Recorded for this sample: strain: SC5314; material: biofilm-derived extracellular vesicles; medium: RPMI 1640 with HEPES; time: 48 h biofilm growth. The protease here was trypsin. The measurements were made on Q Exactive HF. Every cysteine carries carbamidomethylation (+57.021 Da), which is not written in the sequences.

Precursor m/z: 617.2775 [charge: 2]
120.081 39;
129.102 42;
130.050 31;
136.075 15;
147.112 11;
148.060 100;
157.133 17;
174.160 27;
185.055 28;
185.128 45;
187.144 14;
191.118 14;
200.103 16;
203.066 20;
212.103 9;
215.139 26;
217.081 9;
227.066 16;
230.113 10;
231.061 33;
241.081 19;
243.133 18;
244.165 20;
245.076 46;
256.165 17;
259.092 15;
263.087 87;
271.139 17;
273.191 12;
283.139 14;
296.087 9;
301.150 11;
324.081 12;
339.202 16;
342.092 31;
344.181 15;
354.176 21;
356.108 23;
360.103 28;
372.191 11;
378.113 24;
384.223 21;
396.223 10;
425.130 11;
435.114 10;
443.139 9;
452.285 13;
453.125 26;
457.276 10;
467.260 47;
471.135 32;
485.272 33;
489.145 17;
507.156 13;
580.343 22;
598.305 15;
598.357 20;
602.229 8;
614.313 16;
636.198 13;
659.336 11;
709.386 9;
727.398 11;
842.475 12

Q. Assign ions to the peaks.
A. y1-H2O 130.05, y1 148.06, a2 157.13, b2 185.13, int(TL-CO) 187.14, int(AQ) 200.10, int(DD-CO) 203.07, int(QT-H2O) 212.10, int(TL) 215.14, int(QT) 230.11, int(DD) 231.06, int(EE-H2O) 241.08, int(LE) 243.13, y2-H2O 245.08, b3 256.17, int(EE) 259.09, y2 263.09, int(AAQ) 271.14, int(AQT-H2O) 283.14, int(AQT) 301.15, int(TLE) 344.18, y3-H2O 360.10, y3 378.11, b4 384.22, a5 457.28, b5-H2O 467.26, b5 485.27, y4-H2O 489.15, y4 507.16, b6-H2O 580.34, b6 598.36, y5 636.20, b7-H2O 709.39, b7 727.40

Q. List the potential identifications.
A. IAAQTLEEDDE
How sure: 0.99

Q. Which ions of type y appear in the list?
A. y1, y2, y3, y4 and y5.

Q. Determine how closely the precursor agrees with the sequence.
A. The calculated m/z comes out at 617.2777, for an error of -0.3 ppm.

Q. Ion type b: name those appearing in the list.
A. b2, b3, b4, b5, b6 and b7.

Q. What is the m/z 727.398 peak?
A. m/z 727.398 is due to b7, that is, the first 7 residues (IAAQTLE), charge 1+.